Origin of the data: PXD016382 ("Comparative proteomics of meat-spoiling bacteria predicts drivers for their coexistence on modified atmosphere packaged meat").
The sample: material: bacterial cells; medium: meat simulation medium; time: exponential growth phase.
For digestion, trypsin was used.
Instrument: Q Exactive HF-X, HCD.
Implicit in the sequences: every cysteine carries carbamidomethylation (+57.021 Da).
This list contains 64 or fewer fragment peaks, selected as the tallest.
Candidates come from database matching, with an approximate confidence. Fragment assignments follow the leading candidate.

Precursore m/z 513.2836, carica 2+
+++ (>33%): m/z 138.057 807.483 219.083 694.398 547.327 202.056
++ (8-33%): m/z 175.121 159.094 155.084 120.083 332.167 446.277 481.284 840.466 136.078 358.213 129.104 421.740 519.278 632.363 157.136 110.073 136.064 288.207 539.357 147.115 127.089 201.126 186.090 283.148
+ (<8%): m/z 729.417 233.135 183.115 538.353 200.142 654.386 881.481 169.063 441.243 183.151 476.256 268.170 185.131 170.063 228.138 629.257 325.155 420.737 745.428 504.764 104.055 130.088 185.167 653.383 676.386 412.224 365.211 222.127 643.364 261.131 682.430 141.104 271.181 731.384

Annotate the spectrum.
{"175.121": "y1 +R", "288.207": "y2 +I", "446.277": "y4 +GT", "547.327": "y5 +T", "694.398": "y6 +F", "807.483": "y7 +L", "219.083": "b2 +AM(ox)", "332.167": "b3 +L", "271.181": "y2-NH3", "676.386": "y6-H2O", "155.084": "b2-CH4SO", "268.170": "b3-CH4SO", "481.284": "p-CH4SO^2", "233.135": "internal M(ox)L-CO", "261.131": "internal M(ox)L", "104.055": "Imm-M", "120.083": "Imm-F"}

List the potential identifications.
1. AM(ox)LFTGTIR (prob. 0.99)

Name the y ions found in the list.
y1, y2, y4, y5, y6 and y7.

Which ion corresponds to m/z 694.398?
The peak at m/z 694.398 is assigned to y6, which represents the last 6 residues (FTGTIR), charge 1+.